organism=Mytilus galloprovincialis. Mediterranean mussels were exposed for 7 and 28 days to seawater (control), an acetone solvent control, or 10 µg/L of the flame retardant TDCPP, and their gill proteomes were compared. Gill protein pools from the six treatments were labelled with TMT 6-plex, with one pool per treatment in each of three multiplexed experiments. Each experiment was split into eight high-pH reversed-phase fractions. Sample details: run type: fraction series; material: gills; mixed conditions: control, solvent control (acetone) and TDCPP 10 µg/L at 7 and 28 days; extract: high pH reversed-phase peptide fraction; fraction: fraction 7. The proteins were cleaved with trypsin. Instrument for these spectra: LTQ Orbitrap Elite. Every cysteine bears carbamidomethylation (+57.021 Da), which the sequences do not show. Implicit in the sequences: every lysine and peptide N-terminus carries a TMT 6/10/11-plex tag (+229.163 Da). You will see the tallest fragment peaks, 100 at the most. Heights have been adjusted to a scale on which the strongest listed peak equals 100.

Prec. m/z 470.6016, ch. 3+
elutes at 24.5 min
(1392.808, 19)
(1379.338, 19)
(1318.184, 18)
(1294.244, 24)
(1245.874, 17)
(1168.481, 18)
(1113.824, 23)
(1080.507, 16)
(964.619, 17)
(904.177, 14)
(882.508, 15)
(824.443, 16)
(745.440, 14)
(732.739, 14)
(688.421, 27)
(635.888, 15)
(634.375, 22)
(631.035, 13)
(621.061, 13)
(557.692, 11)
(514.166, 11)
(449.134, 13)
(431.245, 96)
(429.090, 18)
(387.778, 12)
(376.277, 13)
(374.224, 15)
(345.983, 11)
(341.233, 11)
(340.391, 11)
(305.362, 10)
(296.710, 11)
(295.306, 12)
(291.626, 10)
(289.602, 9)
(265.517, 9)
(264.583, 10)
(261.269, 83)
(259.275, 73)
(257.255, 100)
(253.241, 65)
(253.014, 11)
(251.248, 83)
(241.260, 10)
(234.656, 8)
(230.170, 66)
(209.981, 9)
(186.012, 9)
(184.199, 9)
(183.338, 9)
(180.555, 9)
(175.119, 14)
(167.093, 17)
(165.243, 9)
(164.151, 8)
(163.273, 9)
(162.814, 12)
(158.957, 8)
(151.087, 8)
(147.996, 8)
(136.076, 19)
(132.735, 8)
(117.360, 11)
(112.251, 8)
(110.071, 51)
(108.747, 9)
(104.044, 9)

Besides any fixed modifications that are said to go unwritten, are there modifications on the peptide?
Nope.

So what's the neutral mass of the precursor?
1408.783 Da, where the mass equals 3 times (m/z − 1.00728).

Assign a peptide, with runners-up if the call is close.
SGGPHGPSQK
ID confidence: very strong, 99%

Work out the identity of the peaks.
431.245 b3
230.170 whole tag
110.071 immonium H
688.421 y4
374.224 b2
882.508 y6
745.440 y5
376.277 y1